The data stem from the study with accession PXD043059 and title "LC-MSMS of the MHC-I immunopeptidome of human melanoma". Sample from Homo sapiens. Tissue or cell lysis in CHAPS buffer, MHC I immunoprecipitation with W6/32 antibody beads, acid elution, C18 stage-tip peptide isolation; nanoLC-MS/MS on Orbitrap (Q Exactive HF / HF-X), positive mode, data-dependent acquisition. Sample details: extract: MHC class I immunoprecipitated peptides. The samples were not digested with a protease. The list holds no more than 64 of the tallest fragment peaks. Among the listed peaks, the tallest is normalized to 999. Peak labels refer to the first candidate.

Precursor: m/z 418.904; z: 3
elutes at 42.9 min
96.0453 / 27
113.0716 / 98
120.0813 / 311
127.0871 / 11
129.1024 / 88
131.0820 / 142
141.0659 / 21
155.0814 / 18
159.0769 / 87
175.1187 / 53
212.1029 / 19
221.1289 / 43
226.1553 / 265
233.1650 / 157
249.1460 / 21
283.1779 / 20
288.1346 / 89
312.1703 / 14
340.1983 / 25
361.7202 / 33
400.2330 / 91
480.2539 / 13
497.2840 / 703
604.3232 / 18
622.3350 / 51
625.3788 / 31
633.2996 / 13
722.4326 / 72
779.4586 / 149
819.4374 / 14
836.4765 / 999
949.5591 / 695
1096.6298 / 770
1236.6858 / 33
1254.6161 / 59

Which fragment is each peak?
120.0813 imm. F | 127.0871 GP-CO internal | 131.0820 a2 | 141.0659 b2-H2O | 155.0814 GP internal | 159.0769 b2 | 175.1187 y1 | 212.1029 GGP internal | 226.1553 PK internal | 249.1460 y4 2+ | 283.1779 GPK internal | 288.1346 b3-H2O | 340.1983 GGPK internal | 361.7202 y6 2+ | 400.2330 y3 | 480.2539 y4-NH3 | 497.2840 y4 | 625.3788 y5 | 722.4326 y6 | 779.4586 y7 | 836.4765 y8 | 949.5591 y9 | 1096.6298 y10

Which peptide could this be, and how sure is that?
GTFLGGPKPPQR
Estimated confidence: confident, 99%

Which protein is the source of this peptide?
Cathepsin B (CTSB, P07858), residues 60 to 71.

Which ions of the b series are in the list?
b2.